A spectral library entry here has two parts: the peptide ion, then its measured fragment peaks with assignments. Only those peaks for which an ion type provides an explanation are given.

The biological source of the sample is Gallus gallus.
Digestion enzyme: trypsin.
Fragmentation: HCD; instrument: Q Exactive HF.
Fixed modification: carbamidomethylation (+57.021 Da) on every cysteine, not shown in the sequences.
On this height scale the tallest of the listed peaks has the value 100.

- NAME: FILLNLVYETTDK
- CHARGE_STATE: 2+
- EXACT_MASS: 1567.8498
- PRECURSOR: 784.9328
Product m/z,abundance,Annotation
120.08,100.0,imm. F
129.10,41.8,y1-H2O
130.09,10.9,y1-NH3
136.08,60.9,imm. Y
147.11,20.8,y1
185.16,16.1,internal LV-CO
199.18,18.8,internal IL-CO
200.14,10.4,internal LN-CO
213.16,13.6,internal LV
227.18,14.8,internal IL
228.13,17.8,internal LN
233.16,68.7,a2
261.16,52.0,b2
327.21,6.0,internal NLV
341.22,13.7,internal LLN
363.19,5.9,y3
374.25,14.9,b3
464.24,13.5,y4
593.28,9.7,y5
756.34,22.8,y6
855.41,17.4,y7
968.49,10.2,y8
1082.54,20.1,y9
1195.62,11.9,y10
1308.70,11.2,y11
$$$$
Estimated confidence: 0.99

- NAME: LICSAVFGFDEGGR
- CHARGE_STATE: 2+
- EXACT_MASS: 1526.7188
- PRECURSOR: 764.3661
Product m/z,abundance,Annotation
120.08,89.8,imm. F
133.04,69.0,imm. C(cam)
158.09,13.8,y1-NH3
175.12,100.0,y1
199.18,87.3,a2
227.18,34.9,b2
289.16,20.1,y3
301.10,32.3,internal CSA-H2O
304.16,12.8,internal VFG
319.11,42.8,internal CSA
387.21,17.0,b3
418.21,32.2,y4
737.32,57.0,y7
884.39,86.0,y8
983.46,52.0,y9
1054.50,27.4,y10
1141.52,40.1,y11
1301.55,35.6,y12
$$$$
Estimated confidence: 0.99

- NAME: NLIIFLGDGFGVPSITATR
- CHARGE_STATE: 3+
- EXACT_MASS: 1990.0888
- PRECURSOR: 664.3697
Product m/z,abundance,Annotation
120.08,60.4,imm. F
129.10,16.0,internal GV-CO
157.10,7.1,internal GV
167.08,4.2,internal PS-H2O
169.13,4.6,internal VP-CO
175.12,13.5,y1
183.11,5.5,internal SI-H2O
185.09,9.6,internal PS
187.14,4.7,internal IT-CO
197.13,5.6,internal VP
199.18,5.5,internal LI-CO
200.14,37.8,a2
201.12,4.4,internal SI
215.14,5.3,internal IT
227.18,6.4,internal LI
228.13,27.4,b2
233.16,6.8,internal IF-CO
261.16,7.1,internal IF
262.12,3.4,internal GFG
341.22,25.3,b3
374.24,3.6,internal IIF
448.25,10.7,y4
454.30,7.4,b4
561.34,9.0,y5
601.37,6.7,b5
648.37,18.3,y6
727.41,4.7,y7-H2O
745.42,100.0,y7
901.51,12.1,y9
1277.65,3.3,y13
$$$$
Estimated confidence: 0.99